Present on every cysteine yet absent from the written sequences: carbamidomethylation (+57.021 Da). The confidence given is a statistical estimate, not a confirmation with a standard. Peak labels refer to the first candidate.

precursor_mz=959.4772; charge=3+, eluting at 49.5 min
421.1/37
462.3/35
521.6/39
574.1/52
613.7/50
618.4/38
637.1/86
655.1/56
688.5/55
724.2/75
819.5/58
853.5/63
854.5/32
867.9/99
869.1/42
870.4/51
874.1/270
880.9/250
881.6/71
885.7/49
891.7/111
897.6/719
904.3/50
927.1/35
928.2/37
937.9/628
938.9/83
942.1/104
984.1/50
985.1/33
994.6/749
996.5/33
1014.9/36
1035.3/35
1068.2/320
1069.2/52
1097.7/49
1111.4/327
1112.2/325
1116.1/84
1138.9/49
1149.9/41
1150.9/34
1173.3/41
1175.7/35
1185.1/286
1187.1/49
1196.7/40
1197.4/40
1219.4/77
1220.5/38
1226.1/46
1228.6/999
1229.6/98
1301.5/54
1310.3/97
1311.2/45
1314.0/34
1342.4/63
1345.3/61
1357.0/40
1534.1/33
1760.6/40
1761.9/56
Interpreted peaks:
421.1 → b4+
637.1 → b6-H2O+
867.9 → y23-H2O+++
874.1 → y23+++
880.9 → y16++
891.7 → y24-H2O+++
897.6 → y24+++
937.9 → y17++
994.6 → y18++
1068.2 → y19++
1111.4 → y20++
1185.1 → y21++
1228.6 → y22++
1310.3 → y23++
1342.4 → b12+
Peptide call: SVAYSM(ox)SFLNPEATLVDEDINKAFAK
How sure: 0.90
Molecular formula: C128H198N30O43S
Theoretical neutral mass: 2875.3950 Da
Organism: Trichococcus patagoniensis
Precursor neutral mass: 2875.410 Da
Order not shown by the fragments: S1-V2, P11-E12, A13-K26

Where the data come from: The origin of the sample is Trichococcus patagoniensis. The study examines cold adaptation in the psychrotolerant bacterium Trichococcus patagoniensis, which grows best at 30 °C but can grow below 0 °C and produces exopolysaccharide in the cold. Proteomes of cells grown at 0 °C and 30 °C were compared in quadruplicate cultures. Each sample was split into 4 gel slices, and the exopolysaccharide was characterised. Sample details: strain: DSM 18806T; material: cells; treatment: growth at 30 °C; extract: French press lysate, in-gel tryptic digest; fraction: gel slice a. Digestion of the proteins employed trypsin. Recorded with CID fragmentation (instrument: LTQ Orbitrap). Fragments were measured at unit resolution, so match them within 0.5 m/z.